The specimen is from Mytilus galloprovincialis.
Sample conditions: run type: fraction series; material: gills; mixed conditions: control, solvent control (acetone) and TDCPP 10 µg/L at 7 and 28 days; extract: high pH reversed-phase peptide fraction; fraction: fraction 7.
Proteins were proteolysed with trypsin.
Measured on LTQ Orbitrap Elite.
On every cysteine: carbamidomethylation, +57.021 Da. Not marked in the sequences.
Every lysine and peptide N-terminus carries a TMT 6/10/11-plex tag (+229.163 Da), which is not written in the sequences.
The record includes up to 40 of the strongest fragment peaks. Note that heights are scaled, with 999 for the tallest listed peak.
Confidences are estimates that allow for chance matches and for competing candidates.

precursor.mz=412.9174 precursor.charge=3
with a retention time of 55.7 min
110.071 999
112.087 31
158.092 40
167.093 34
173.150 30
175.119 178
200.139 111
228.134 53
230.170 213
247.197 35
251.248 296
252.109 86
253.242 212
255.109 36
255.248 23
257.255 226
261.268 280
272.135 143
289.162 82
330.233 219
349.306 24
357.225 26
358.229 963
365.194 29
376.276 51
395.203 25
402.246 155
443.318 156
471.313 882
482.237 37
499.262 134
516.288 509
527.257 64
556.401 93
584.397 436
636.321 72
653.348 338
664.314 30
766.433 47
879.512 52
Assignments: Imm-H (110.071), Imm-R-17 (112.087), y1-17 (158.092), y1 (175.119), internal-NI-28 (200.139), internal-NI (228.134), cleaved tag (230.170), internal-HN (252.109), y2-17 (272.135), y2 (289.162), a1 (330.233), b1 (358.229), internal-LHN (365.194), y3 (402.246), a2 (443.318), b2 (471.313), y4-17 (499.262), y4 (516.288), a3 (556.401), b3 (584.397), y5-17 (636.321), y5 (653.348), y6 (766.433), y7 (879.512)
Suggested sequence: QLLHNINR
Reliability: firm
Other possibilities: none
PTMs: only the fixed ones
Chemical formula: C51[13C]4H94N17[15N]O14
Calculated monoisotopic mass: 1235.7301 Da
Error: +0.2 ppm
Backbone bonds with an ion: 7 of 7
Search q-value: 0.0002
Protein: Dynein heavy chain, axonemal (MGAL_10B040134, A0A8B6GK18)
Residues: 481-488
Measured neutral mass: 1235.730 Da